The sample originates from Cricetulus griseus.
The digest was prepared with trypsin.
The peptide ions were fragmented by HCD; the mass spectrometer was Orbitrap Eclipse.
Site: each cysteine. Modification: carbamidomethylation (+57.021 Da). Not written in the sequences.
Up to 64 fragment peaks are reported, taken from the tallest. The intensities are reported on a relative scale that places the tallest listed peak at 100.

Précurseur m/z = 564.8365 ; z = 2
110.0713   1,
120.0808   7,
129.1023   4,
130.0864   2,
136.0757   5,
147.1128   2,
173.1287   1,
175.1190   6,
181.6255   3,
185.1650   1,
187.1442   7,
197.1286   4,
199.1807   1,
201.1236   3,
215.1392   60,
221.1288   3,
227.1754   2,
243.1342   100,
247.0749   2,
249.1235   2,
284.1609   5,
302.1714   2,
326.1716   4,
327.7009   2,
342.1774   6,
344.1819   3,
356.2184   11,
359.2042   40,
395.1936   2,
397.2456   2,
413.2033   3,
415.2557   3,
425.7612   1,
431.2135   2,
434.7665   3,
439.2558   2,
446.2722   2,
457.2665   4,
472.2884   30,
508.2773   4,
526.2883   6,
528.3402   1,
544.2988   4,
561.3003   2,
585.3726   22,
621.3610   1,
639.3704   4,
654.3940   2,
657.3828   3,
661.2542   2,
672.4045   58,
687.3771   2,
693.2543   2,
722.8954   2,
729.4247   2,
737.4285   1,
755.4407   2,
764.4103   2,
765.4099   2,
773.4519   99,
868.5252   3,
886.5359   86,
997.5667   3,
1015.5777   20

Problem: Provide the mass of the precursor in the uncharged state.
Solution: 1127.658 Da, where the mass equals 2 times (m/z − 1.00728).

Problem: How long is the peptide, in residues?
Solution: It has 10 residues.

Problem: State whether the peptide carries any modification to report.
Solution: Nope.

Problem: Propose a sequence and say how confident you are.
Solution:
#1 IEITSLLPSR | confident, 99%

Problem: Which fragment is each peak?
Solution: int SL-CO = 173.1287, y1 = 175.1190, int LL-CO = 199.1807, int SL = 201.1236, a2 = 215.1392, int LL = 227.1754, b2 = 243.1342, int ITS-H2O = 284.1609, int ITS = 302.1714, int EIT-H2O = 326.1716, y6-H2O++ = 327.7009, y3-NH3 = 342.1774, int EIT = 344.1819, b3 = 356.2184, y3 = 359.2042, int ITSL = 415.2557, int EITS = 431.2135, y8-H2O++ = 434.7665, b4-H2O = 439.2558, b4 = 457.2665, y4 = 472.2884, b5-H2O = 526.2883, b5 = 544.2988, y5 = 585.3726, b6-H2O = 639.3704, y6-H2O = 654.3940, b6 = 657.3828, y6 = 672.4045, y7-H2O = 755.4407, y7 = 773.4519, y8-H2O = 868.5252, y8 = 886.5359, y9-H2O = 997.5667, y9 = 1015.5777

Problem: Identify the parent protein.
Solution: Nucleoporin Nup43 (Nup43, A0A061IIZ7), residues 340 to 349; number of other genes with the same peptide: 1.

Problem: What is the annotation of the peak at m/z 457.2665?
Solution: m/z 457.2665 = b4; the first 4 residues (IEIT), charge 1+.